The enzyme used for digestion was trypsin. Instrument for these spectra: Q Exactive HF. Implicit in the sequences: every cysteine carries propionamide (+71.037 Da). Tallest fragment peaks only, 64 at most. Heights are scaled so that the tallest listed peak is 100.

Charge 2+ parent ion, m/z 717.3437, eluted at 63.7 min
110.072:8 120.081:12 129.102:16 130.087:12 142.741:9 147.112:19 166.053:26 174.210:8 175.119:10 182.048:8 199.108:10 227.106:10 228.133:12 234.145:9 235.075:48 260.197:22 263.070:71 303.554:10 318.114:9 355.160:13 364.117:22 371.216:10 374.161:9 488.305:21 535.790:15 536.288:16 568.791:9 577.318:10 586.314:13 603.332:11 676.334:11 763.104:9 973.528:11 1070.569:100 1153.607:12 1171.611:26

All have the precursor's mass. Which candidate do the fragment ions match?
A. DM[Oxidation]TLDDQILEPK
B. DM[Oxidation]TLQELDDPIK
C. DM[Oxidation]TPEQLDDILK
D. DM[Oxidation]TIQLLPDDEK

Answer: C
Matching b and y ions: 7 for A, 8 for B, 11 for C and 7 for D.

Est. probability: 99%
Assignments: 129.102 is y1-18, 130.087 is y1-17, 147.112 is y1, 199.108 is internal TP, 235.075 is a2, 260.197 is y2, 263.070 is b2, 355.160 is internal PEQ, 364.117 is b3, 488.305 is y4, 535.790 is y9^2+, 536.288 is y9^2+ M+1, 586.314 is y10^2+, 603.332 is y5, 973.528 is y8, 1070.569 is y9, 1153.607 is y10-18, 1171.611 is y10